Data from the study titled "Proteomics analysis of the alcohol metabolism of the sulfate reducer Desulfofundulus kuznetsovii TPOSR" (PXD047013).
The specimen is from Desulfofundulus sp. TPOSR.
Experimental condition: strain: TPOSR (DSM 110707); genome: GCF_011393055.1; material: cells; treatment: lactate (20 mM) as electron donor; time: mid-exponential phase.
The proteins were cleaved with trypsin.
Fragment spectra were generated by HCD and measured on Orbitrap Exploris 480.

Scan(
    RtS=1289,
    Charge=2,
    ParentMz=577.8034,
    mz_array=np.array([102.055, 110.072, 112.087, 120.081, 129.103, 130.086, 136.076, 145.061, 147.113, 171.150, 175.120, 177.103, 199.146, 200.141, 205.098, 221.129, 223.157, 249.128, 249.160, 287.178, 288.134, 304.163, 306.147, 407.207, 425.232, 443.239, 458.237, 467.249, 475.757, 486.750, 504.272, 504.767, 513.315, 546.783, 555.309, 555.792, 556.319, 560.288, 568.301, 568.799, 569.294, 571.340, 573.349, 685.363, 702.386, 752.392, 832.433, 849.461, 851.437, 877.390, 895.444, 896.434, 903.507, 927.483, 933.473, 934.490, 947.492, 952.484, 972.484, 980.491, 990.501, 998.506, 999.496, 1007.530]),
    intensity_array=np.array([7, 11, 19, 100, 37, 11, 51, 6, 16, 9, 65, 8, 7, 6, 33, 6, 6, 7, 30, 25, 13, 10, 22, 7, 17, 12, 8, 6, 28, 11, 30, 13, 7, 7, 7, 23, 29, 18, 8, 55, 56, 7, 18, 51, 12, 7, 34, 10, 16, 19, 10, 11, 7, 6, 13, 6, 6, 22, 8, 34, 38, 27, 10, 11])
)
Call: FGTFEIRER (0.99)
Backbone bonds with an ion: 7 of 8
Cleavage: one end was not made by the enzyme
Order not fixed by the main ion series: I6-R7
Identified fragments: 102.055 (imm. E); 112.087 (imm. R-NH3); 120.081 (imm. F); 175.120 (y(1)); 177.103 (a(2)); 205.098 (b(2)); 287.178 (y(4) 2+); 288.134 (b(3)-H2O); 304.163 (y(2)); 306.147 (b(3)); 425.232 (y(6) 2+); 443.239 (y(3)-NH3); 467.249 (y(7)-NH3 2+); 475.757 (y(7) 2+); 504.272 (y(8) 2+); 556.319 (y(4)-NH3); 568.799 (precursor-H2O 2+); 569.294 (precursor-NH3 2+); 573.349 (y(4)); 685.363 (y(5)-NH3); 702.386 (y(5)); 832.433 (y(6)-NH3); 849.461 (y(6)); 851.437 (b(7)); 933.473 (y(7)-NH3); 980.491 (b(8)); 990.501 (y(8)-NH3); 1007.530 (y(8))